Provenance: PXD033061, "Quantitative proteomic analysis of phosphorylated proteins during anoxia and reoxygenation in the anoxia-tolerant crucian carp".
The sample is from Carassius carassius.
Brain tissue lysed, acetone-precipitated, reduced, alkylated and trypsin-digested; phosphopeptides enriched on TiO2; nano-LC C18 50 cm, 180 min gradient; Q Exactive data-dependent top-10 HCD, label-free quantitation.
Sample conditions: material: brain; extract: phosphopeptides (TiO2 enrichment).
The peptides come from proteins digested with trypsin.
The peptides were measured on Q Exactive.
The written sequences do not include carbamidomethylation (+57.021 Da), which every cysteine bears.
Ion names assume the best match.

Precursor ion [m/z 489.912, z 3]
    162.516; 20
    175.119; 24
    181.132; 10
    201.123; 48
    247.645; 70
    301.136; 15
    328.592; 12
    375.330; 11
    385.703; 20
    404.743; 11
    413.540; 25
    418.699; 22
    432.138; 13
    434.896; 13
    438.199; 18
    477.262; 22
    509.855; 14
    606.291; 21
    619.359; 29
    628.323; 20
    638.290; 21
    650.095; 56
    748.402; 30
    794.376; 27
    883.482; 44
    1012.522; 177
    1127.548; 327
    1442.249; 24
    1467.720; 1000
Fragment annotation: precursor 1467.720, y8 1127.548, y7 1012.522, y3++ 247.645, y6 883.482, y1 175.119, y3-NH3 477.262, y4-NH3 606.291, y5++ 385.703, y9++ 628.323, b4-H2O 438.199
Best hit: [Gln->pyro-Glu]-QTKDELFEYRR, secure
Elemental formula: C65H98N18O21
Monoisotopic mass: 1466.7154 Da
Share of listed intensity explained: 81%
Bonds covered: 7 of 10
From protein: Low molecular weight neuronal intermediate filament (neff1, A0A6P6MXY0)
Observed mass: 1466.714 Da
Residues the ladder does not order: Q1-T2, F7-E8, Y9-R10